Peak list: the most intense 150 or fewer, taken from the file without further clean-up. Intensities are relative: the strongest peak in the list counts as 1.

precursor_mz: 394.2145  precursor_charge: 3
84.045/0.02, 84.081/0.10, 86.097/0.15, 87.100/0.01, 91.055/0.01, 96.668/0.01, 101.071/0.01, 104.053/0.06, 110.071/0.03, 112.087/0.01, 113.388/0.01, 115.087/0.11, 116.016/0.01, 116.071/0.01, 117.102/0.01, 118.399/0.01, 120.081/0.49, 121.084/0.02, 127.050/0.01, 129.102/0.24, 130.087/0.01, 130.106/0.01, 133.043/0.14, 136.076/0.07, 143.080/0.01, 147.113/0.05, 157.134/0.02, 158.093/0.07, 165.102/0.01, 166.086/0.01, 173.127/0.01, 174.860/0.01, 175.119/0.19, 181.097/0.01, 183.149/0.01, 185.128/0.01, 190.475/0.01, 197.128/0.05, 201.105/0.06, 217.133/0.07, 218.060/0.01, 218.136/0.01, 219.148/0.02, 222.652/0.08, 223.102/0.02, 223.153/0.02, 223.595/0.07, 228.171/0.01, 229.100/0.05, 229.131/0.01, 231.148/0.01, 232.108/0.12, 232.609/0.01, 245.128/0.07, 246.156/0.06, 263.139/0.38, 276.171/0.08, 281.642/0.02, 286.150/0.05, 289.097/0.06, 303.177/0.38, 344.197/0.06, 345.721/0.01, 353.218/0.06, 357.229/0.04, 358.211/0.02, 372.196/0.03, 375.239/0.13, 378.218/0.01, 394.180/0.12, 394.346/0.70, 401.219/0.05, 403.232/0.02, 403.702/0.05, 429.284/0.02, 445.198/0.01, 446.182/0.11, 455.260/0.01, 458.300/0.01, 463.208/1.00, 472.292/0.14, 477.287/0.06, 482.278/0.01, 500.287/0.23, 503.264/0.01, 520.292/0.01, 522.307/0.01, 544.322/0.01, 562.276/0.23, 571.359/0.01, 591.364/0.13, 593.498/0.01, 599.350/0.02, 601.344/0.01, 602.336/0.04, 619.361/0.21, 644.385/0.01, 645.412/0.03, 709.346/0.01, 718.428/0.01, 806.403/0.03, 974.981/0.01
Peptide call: FKVPFVC[Carbamidomethyl]GAR
Assignment confidence: 98%
Theoretical neutral mass: 1179.6223 Da; Explained intensity: 58%; Bonds covered: 8 of 9; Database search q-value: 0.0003; Taxon: Nematostella vectensis; Measured neutral mass: 1179.622 Da
Peak annotations:
463.208: y4+
120.081: immonium F
303.177: y3+
562.276: y5+
619.361: b5+
175.119: y1+
133.043: immonium C(cam)
472.292: b4+
591.364: a5+
375.239: b3+
232.108: y4++
446.182: y4-NH3+
84.081: immonium K-NH3
276.171: b2+
245.128: PF internal
217.133: PF-CO internal
158.093: y1-NH3+
223.595: y4-NH3++
289.097: C[Carbamidomethyl]GA internal
344.197: VPF internal
246.156: y2+
403.702: y7++
197.128: VP internal
286.150: y3-NH3+
357.229: b3-H2O+
602.336: b5-NH3+
806.403: y7+
358.211: b3-NH3+
281.642: y5++
121.084: immonium F iso1
709.346: y6+
112.087: immonium R-NH3
718.428: b6+
228.171: KV internal
218.060: C[Carbamidomethyl]G internal
445.198: y4-H2O+
218.136: PF-CO internal iso1
601.344: b5-H2O+
232.609: y4++ iso1
229.131: y2-NH3+

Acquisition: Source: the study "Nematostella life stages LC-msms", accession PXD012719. Sample origin: Nematostella vectensis. The protease used was trypsin. Recorded on Q Exactive. Fragment peaks have been charge-reduced to 1+ wherever their charge could be determined.